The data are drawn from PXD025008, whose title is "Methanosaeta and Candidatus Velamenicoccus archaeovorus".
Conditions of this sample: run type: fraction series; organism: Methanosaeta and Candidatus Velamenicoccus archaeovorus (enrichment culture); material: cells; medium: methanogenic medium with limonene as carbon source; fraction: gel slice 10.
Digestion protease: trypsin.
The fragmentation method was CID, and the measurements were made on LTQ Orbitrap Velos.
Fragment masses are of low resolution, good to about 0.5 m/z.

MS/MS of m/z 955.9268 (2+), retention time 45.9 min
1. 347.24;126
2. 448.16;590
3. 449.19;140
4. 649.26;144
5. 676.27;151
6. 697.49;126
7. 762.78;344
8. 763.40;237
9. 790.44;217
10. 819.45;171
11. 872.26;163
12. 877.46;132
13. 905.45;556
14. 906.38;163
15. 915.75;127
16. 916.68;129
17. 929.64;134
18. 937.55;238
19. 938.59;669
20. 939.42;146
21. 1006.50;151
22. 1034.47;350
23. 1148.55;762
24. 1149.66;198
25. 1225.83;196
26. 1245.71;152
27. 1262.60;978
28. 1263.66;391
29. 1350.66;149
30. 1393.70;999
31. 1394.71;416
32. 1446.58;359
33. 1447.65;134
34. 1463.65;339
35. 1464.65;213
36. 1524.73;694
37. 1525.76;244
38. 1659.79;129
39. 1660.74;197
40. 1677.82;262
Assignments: y3 +LSK (347.24), y4 +T (448.16), y6 +DI (676.27), y7 +N (790.44), y8 +D (905.45), y9 +E (1034.47), y10 +N (1148.55), y11 +N (1262.60), y12 +M (1393.70), y12^2+ (697.49), y13 +M (1524.73), y13^2+ (762.78), y14^2+ +I (819.45), b6 (649.26), b7 +N (763.40), b8 +N (877.46), b9 +E (1006.50), b12 +DND (1350.66), b13 +I (1463.65), b15 +TL (1677.82), y11-NH3 (1245.71), b13-NH3 (1446.58), b15-H2O (1659.79), b15-NH3 (1660.74), y4 isotope (449.19), y8 isotope (906.38), y10 isotope (1149.66), y11 isotope (1263.66), y12 isotope (1394.71), b13-NH3 isotope (1447.65), b13 isotope (1464.65), y13 isotope (1525.76)
Candidates, best first:
- ADSIMMNNEDNDITLSK, 99%
Modifications: none | Error: -0.4 ppm | Backbone bonds with an ion: 13 of 16 | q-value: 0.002 | Neutral mass: 1909.839 Da | Order not fixed by the main ion series: A1-S3, S16-K17